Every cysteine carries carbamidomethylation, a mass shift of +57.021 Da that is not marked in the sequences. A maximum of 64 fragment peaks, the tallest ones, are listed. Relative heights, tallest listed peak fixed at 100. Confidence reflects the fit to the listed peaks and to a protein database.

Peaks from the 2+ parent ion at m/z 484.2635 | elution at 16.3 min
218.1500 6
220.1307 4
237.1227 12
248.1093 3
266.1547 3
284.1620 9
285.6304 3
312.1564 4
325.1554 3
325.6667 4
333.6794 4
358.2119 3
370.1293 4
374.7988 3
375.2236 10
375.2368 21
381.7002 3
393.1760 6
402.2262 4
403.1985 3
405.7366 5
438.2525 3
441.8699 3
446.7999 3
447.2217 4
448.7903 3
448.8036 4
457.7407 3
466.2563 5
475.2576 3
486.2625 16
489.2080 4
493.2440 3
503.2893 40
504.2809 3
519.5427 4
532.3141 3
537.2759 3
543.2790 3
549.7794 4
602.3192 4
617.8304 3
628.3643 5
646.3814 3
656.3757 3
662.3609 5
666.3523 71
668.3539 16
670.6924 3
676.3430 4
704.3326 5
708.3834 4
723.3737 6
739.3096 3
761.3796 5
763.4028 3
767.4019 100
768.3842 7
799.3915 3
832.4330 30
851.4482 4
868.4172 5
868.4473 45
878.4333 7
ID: VTTYQISR (very strong)
Precursor error: -1.0 ppm
Share of listed intensity explained: 56%
From protein: N-acetyl-glucosamine/N-acetyl-chitin oligosaccharide outer membrane transporter nagA (nagA, A0A0H3C6W8)
Protein positions: 736-743
Precursor neutral mass: 966.512 Da
Ion assignments:
b3-H2O 284.1620
y5^2 333.6794
y3-NH3 358.2119
y3 375.2368
internal TYQ 393.1760
b4-H2O 447.2217
precursor-H2O^2 475.2576
y4-NH3 486.2625
y4 503.2893
y5 666.3523
y6 767.4019
y7 868.4473

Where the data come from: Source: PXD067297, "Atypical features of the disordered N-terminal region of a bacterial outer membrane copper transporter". Sample source (organism): Caulobacter vibrioides NA1000. The sample: strain: NA1000; medium: PYE. The protease used was trypsin. The experiment used timsTOF Pro as its mass spectrometer.